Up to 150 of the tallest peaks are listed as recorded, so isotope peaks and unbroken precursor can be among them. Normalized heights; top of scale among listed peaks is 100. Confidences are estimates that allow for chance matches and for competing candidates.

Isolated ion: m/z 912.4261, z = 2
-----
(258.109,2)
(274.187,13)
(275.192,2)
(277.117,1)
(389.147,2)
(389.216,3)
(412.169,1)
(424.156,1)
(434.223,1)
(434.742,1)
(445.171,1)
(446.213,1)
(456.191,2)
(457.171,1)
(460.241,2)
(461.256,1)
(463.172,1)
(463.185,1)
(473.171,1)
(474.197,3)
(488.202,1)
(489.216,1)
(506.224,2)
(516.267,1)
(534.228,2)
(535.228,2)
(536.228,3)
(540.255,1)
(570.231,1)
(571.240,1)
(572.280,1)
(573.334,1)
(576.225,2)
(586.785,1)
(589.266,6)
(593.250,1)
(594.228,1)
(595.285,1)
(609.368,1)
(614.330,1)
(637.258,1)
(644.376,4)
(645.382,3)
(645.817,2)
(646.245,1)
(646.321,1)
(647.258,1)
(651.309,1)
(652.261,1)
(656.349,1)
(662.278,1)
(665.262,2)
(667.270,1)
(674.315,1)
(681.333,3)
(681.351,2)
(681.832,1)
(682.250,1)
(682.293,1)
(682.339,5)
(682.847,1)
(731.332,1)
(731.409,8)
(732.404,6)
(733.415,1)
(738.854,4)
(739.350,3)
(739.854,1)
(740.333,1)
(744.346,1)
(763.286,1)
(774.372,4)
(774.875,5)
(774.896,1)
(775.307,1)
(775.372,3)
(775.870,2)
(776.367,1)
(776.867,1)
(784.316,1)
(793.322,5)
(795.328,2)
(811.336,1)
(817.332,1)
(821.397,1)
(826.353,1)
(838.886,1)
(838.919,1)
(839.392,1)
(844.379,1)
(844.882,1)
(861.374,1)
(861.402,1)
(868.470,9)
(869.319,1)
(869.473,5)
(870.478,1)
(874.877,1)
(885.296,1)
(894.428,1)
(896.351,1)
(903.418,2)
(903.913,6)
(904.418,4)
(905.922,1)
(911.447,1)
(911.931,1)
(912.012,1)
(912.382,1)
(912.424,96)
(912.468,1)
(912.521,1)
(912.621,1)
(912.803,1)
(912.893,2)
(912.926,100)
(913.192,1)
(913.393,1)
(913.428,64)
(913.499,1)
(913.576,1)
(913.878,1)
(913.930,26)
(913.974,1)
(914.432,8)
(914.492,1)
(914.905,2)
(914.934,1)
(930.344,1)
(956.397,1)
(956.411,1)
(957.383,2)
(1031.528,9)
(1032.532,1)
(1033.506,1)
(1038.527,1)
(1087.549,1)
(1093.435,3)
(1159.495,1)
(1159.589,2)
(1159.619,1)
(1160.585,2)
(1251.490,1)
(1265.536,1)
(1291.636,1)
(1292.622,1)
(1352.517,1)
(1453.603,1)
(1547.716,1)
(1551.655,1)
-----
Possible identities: {"FEADAMQYHGE[Methyl]ISGVR": "65%", "FEADAMQYHGEISGVR[Methyl]": "10%"}
Too few site-determining ions to place the modification firmly.
Measured neutral mass: 1822.838 Da
Annotation for the first candidate: y2 (274.187); y7 (731.409); y8 (868.470); y8^2 (434.742); y9 (1031.528); y9^2 (516.267); y10 (1159.589); y11^2 (645.817); y12^2 (681.333); y13^2 (738.854); y14 (1547.716); y14^2 (774.372); y15^2 (838.886); b2 (277.117); b4 (463.185); b5 (534.228); b6 (665.262); b7 (793.322); b8 (956.397); b9 (1093.435); b11^2 (647.258); b4-18 (445.171); b7-18 (775.307); a5 (506.224); p-18^2 (903.418); p-17^2 (903.913); p^2 (912.424); int ADA (258.109); int ADAM (389.147); y2+i (275.192); y11^2+i (646.321); y12^2+i (681.832); y13^2+i (739.350); y13^2+2i (739.854); y14^2+i (774.875); y14^2+2i (775.372); y14^2+3i (775.870); y15^2+i (839.392); y8+i (869.473); y8+2i (870.478); p-17^2+i (904.418); y9+i (1032.532); y10+i (1160.585)

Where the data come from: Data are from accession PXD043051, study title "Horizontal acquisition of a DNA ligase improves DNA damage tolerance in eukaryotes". The biological source of the sample is Adineta vaga. Sample details: material: whole animal soluble protein extract. Proteolysis was carried out with trypsin. The instrument used was timsTOF Pro.